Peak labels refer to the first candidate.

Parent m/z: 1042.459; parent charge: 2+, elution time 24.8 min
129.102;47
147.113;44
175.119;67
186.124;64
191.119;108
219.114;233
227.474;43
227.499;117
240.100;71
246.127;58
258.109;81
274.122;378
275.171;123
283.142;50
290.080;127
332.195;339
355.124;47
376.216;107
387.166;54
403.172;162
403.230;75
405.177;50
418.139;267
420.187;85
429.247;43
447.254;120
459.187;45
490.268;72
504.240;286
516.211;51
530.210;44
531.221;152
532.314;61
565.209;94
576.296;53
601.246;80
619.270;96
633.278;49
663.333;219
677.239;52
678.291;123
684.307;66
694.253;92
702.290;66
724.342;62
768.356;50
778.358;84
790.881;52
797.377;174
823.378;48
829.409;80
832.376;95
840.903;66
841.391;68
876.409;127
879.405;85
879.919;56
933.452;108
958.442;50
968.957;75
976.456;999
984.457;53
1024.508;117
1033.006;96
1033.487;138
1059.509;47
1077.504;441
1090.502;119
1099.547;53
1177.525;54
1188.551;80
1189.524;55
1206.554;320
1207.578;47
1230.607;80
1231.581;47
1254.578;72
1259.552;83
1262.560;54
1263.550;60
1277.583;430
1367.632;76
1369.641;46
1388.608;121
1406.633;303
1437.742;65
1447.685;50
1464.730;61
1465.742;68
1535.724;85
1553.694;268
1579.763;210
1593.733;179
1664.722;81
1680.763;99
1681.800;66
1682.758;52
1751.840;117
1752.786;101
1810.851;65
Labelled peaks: 147.113 (y1 +K), 275.171 (y2 +Q), 376.216 (y3 +T), 447.254 (y4 +A), 576.296 (y5 +E), 663.333 (y6 +S), 778.358 (y7 +D), 879.405 (y8 +T), 976.456 (y9 +P), 1077.504 (y10 +T), 1206.554 (y11 +E), 1277.583 (y12 +A), 1406.633 (y13 +E), 1553.694 (y14 +F), 274.122 (b2 +IC(cam)), 531.221 (b4 +EQ), 678.291 (b5 +F), 129.102 (y1-H2O), 429.247 (y4-H2O), 958.442 (y9-H2O), 1188.551 (y11-H2O), 1189.524 (y11-NH3), 1388.608 (y13-H2O), 768.356 (y14-H2O²⁺), 1664.722 (y15-NH3), 832.376 (y15-H2O²⁺), 246.127 (a2), 240.100 (int(EQ-H2O)), 258.109 (int(EQ)), 290.080 (int(C(cam)E)), 387.166 (int(EQF-H2O)), 405.177 (int(EQF)), 418.139 (int(C(cam)EQ)), 530.210 (int(PTDSE)), 565.209 (int(C(cam)EQF)), 601.246 (int(PTDSEA))
Leading candidate: IC(cam)EQFEAETPTDSEATQK
Conf.: high
Modified residues: carbamidomethylation on C2 | Share of listed intensity explained: 50% | Bonds covered: 15 of 17 | Source protein: Peroxisomal biogenesis factor 19 (PEX19, Q3SZD1) | Protein positions: 228-245 | Neutral mass: 2082.903 Da

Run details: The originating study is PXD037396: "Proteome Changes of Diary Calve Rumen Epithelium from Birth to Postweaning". Origin (species): Bos taurus. Conditions of this sample: strain: Holstein; material: rumen epithelium. Peptides were produced with trypsin as the protease. How were the spectra acquired? On Q Exactive HF, using HCD.